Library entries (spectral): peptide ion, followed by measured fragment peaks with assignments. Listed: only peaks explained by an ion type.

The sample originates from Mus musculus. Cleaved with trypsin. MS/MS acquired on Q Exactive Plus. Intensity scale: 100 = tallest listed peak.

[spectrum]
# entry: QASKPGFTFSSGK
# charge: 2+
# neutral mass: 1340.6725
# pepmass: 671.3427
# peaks
101.071 4 <a1>
101.107 2 <imm(K)>
120.081 8 <imm(F)>
129.102 96 <y1-H2O>
130.086 7 <y1-NH3>
147.112 12 <y1>
155.082 8 <int PG>
172.108 16 <a2>
182.092 17 <b2-H2O>
183.076 6 <b2-NH3>
198.124 8 <int SK-H2O>
200.103 20 <b2>
204.134 13 <y2>
216.134 36 <int SK>
269.123 9 <b3-H2O>
287.134 6 <b3>
291.164 12 <y3>
378.198 13 <y4>
397.218 12 <b4-H2O>
464.231 5 <y9++>
525.268 9 <y5>
626.315 10 <y6>
662.336 34 <precursor-H2O++>
662.833 44 <precursor-NH3++>
773.382 5 <y7>
830.402 10 <y8>
909.439 7 <y9-H2O>
927.455 100 <y9>
1055.542 2 <y10>
Estimated probability: 99%

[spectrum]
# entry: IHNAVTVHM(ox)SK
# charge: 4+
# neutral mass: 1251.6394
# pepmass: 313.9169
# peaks
110.071 100 <imm(H)>
129.102 43 <y1-H2O>
130.086 17 <y1-NH3>
147.113 16 <y1>
223.155 6 <a2>
227.623 21 <y4-CH4SO++>
234.145 9 <y2>
251.150 84 <b2>
259.622 41 <y4++>
277.159 8 <y5-CH4SO++>
309.158 22 <y5++>
317.182 20 <y3-CH4SO>
323.146 14 <int HNA>
327.682 9 <y6-CH4SO++>
338.182 10 <int TVH>
347.182 7 <b3-H2O>
359.680 23 <y6++>
365.193 69 <b3>
381.179 24 <y3>
408.236 4 <a4>
436.229 62 <b4>
454.240 40 <y4-CH4SO>
500.228 4 <y4-H2O>
518.237 66 <y4>
617.306 9 <y5>
Estimated probability: 99%

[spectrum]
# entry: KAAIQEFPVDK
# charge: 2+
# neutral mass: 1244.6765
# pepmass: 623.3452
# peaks
86.097 53 <imm(L/I)>
101.071 69 <imm(Q)>
101.108 12 <a1>
102.055 9 <imm(E)>
120.081 31 <imm(F)>
129.102 100 <y1-H2O>
130.086 22 <y1-NH3>
147.112 34 <y1>
183.112 8 <b2-NH3>
200.139 10 <b2>
254.149 10 <b3-NH3>
262.139 39 <y2>
271.175 9 <b3>
312.155 16 <int PVD>
356.265 11 <a4>
384.260 10 <b4>
458.260 64 <y4>
605.332 16 <y5>
614.830 9 <precursor-NH3++>
641.354 8 <b6>
734.364 10 <y6>
788.425 21 <b7>
845.402 10 <y7-NH3>
862.433 25 <y7>
975.508 13 <y8>
1046.546 23 <y9>
1117.585 18 <y10>
Estimated probability: 99%